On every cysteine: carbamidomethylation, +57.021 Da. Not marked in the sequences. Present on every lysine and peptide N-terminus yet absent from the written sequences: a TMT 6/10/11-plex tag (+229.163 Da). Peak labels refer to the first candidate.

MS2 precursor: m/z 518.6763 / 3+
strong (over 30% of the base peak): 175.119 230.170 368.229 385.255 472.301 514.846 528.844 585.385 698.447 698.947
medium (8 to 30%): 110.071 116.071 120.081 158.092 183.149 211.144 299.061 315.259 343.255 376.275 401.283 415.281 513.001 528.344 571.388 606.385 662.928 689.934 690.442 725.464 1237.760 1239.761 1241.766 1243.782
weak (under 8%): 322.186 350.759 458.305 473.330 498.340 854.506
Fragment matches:
m/z 175.119: y1
m/z 385.255: y3
m/z 498.340: y4
m/z 725.464: y6
m/z 854.506: y7
m/z 606.385: y8 2+
m/z 343.255: b1
m/z 350.759: b2 2+
m/z 415.281: b3 2+
m/z 472.301: b4 2+
m/z 528.844: b5 2+
m/z 585.385: b6 2+
m/z 158.092: y1-NH3
m/z 368.229: y3-NH3
m/z 315.259: a1
m/z 513.001: parent-NH3 3+
m/z 183.149: int(IP-CO)
m/z 211.144: int(IP)
m/z 230.170: tag ion
Peptide: IKENLIPIR 99%
Molecular formula: C66[13C]8H130N16[15N]2O17; Mass error: +0.0 ppm; Intensity explained: 60%; Species: Gallus gallus

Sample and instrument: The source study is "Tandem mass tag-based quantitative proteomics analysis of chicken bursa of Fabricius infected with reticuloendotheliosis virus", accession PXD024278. The sample analysed here came from Gallus gallus. Proteolysis was carried out with trypsin. Mass spectrometer Q Exactive Plus, fragmentation HCD.